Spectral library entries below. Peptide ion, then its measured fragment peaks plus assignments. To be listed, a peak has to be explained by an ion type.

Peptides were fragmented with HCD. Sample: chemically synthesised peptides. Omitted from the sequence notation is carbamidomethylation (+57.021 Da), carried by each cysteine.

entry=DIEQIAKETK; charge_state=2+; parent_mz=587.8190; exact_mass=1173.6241
# mz,I(rel),assignment
129.102,0.113,y1-H2O
147.112,0.182,y1
201.123,0.583,a2
229.119,0.370,b2
248.160,1.000,y2
258.107,0.102,int. EQ
358.158,0.241,b3
377.201,0.142,y3
409.244,0.121,y7++
464.760,0.158,y8-H2O++
473.764,0.817,y8++
486.220,0.282,b4
505.295,0.186,y4
530.304,0.490,y9++
558.323,0.086,y5-H2O
576.335,0.491,y5
578.816,0.566,p-H2O++
579.308,0.856,p-NH3++
599.303,0.226,b5
670.343,0.097,b6
689.419,0.339,y6
798.423,0.066,b7
800.454,0.061,y7-NH3
817.471,0.398,y7
927.477,0.885,b8
946.524,0.439,y8
1028.524,0.269,b9
Posterior probability: 99%

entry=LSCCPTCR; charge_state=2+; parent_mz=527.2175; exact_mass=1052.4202
# mz,I(rel),assignment
133.044,0.060,imm. C(cam)
173.129,0.075,a2
175.119,0.026,y1
201.123,0.176,b2
248.070,0.031,int. SC
321.069,0.049,int. CC
335.148,0.031,y2
343.143,0.164,b3-H2O
347.144,0.014,y5++
361.154,0.084,b3
408.100,0.021,int. SCC
418.156,0.020,y6-H2O++
427.159,1.000,y6++
436.200,0.025,y3
461.671,0.015,y7-H2O++
470.675,0.342,y7++
493.190,0.034,a4
503.175,0.020,b4-H2O
518.213,0.319,p-H2O++
521.182,0.118,b4
533.250,0.494,y4
693.281,0.345,y5
853.312,0.316,y6
922.328,0.025,y7-H2O
940.344,0.153,y7
Posterior probability: 99%

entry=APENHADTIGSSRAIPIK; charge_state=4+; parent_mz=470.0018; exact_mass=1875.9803
# mz,I(rel),assignment
110.071,0.039,imm. H
129.102,0.242,y1-H2O
130.086,0.119,y1-NH3
141.102,0.085,a2
147.113,0.209,y1
169.097,0.049,b2
275.124,0.062,b5++
357.249,0.095,y3
446.210,0.055,b13+++
452.243,1.000,y17++++
452.493,0.950,y17++++ 13C
464.782,0.153,y9++
478.202,0.048,int. PENH
489.271,0.038,y14+++
521.326,0.072,y10++
527.287,0.083,y15+++
549.246,0.042,b5
570.301,0.186,y16+++
571.847,0.114,y11++
602.654,0.502,y17+++
629.359,0.147,y12++
664.880,0.079,y13++
668.812,0.099,b13++
704.333,0.042,b14++
760.871,0.067,b15++
Posterior probability: 99%